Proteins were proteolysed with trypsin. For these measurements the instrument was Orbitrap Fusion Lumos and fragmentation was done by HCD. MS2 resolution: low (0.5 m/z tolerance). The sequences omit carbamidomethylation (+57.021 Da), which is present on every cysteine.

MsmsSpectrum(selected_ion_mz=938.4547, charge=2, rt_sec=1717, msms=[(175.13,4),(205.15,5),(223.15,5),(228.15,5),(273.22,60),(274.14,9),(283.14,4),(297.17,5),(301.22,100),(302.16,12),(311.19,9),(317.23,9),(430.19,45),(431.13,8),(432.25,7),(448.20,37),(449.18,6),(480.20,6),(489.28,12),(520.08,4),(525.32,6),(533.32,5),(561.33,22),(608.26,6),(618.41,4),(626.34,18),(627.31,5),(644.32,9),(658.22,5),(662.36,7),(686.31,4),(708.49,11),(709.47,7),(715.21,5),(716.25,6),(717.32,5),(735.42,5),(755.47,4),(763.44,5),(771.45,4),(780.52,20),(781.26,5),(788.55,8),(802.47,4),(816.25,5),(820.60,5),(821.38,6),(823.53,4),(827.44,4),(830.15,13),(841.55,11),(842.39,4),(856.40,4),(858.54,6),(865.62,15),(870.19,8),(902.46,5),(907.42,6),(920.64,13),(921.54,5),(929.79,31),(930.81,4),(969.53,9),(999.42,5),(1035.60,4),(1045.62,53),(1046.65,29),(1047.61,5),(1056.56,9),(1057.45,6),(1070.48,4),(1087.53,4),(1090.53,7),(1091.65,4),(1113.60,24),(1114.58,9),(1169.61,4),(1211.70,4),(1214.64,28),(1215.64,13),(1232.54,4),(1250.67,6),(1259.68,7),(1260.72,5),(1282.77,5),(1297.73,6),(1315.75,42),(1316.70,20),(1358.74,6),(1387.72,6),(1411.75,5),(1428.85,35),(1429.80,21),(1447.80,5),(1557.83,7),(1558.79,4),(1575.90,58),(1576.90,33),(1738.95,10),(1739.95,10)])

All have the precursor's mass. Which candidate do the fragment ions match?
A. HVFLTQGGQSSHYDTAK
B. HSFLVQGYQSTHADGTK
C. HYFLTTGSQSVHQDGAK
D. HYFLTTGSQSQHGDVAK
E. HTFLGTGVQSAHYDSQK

HYFLTTGSQSQHGDVAK (D).

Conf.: 99%
Explained peaks: a2+ 273.22; b2-H2O+ 283.14; b2+ 301.22; y3+ 317.23; b3-H2O+ 430.19; b3-H2O+ isotope 431.13; b3+ 448.20; b3+ isotope 449.18; y5+ 489.28; a4+ 533.32; b4+ 561.33; y6+ 626.34; y6+ isotope 627.31; b5-H2O+ 644.32; b5+ 662.36; a6+ 735.42; b6+ 763.44; b14++ 780.52; y15++ 788.55; b7-H2O+ 802.47; b7+ 820.60; y8-H2O+ 823.53; b15++ 830.15; y8+ 841.55; y8+ isotope 842.39; b16++ 865.62; y16++ 870.19; b8+ 907.42; precursor-H2O++ 929.79; y9+ 969.53; b9+ 1035.60; y10+ 1056.56; y10+ isotope 1057.45; y11+ 1113.60; y11+ isotope 1114.58; y12+ 1214.64; y12+ isotope 1215.64; b11-H2O+ 1232.54; b11+ 1250.67; y13-H2O+ 1297.73; y13+ 1315.75; y13+ isotope 1316.70; b12+ 1387.72; y14-NH3+ 1411.75; y14+ 1428.85; y14+ isotope 1429.80; y15-H2O+ 1557.83; y15+ 1575.90; y15+ isotope 1576.90; y16+ 1738.95; y16+ isotope 1739.95